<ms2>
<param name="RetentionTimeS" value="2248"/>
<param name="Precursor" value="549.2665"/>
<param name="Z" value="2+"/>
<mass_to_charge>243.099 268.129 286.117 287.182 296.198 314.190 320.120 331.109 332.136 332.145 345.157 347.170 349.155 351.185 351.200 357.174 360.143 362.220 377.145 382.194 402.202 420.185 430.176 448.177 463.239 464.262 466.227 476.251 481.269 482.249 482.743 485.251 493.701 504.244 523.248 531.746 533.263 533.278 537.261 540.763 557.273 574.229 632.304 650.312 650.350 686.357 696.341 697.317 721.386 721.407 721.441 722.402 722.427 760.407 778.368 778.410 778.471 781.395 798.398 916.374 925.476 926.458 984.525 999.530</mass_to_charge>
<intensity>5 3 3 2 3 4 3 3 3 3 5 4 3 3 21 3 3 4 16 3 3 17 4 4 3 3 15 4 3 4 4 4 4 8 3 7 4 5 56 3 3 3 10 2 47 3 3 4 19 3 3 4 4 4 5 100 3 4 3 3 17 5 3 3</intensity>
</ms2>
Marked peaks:
| m/z | ion |
|---|---|
| 351.200 | y3 +GFK |
| 466.227 | y4 +D |
| 537.261 | y5 +A |
| 650.350 | y6 +L |
| 721.386 | y7 +A |
| 778.410 | y8 +G |
| 925.476 | y9 +F |
| 463.239 | y9++ |
| 320.120 | b3 +GDF |
| 377.145 | b4 +G |
| 448.177 | b5 +A |
| 632.304 | b7 +LA |
| 760.407 | y8-H2O |
| 430.176 | b5-H2O |
| 420.185 | a5 |
| 357.174 | int. LADG |
Suggested sequence: GDFGALADGFK (confident)
Modified residues: none
Elemental formula: C50H72N12O16
Matched intensity: 67%
Bonds covered: 7 of 10
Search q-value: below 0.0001

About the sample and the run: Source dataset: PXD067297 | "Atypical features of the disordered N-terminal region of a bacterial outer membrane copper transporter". Derived from Caulobacter vibrioides NA1000. Sample conditions: strain: NA1000; medium: PYE. The proteins underwent trypsin digestion. What were the spectra measured on? timsTOF Pro.